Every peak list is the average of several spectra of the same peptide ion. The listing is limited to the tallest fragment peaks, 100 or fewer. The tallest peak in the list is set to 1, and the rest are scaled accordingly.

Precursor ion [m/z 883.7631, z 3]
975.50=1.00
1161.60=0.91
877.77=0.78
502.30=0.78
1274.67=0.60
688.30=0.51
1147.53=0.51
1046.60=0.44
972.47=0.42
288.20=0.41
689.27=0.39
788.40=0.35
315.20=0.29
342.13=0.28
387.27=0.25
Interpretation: ALSC[Carbamidomethyl]QEVTEEEVLDASC[Carbamidomethyl]LLDVLR
Chance of being right: 0.90
Modified residues: carbamidomethylation on C4 and carbamidomethylation on C17; Formula: C110H185N29O42S2; Theoretical neutral mass: 2648.2673 Da; Share of listed intensity explained: 83%; Order not fixed by the main ion series: A1-V7, T8-E10, E11-V12, S16-L19, L22-R23
Explained peaks: 288.20 (y2) | 387.27 (y3) | 502.30 (y4) | 975.50 (y8) | 1046.60 (y9) | 1161.60 (y10) | 1274.67 (y11) | 788.40 (b7) | 1147.53 (b10) | 688.30 (b12 2+) | 877.77 (precursor-H2O 3+)

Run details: This one is from Rattus norvegicus. Spectra were acquired by CID fragmentation. Fragment masses are of low resolution, good to about 0.5 m/z.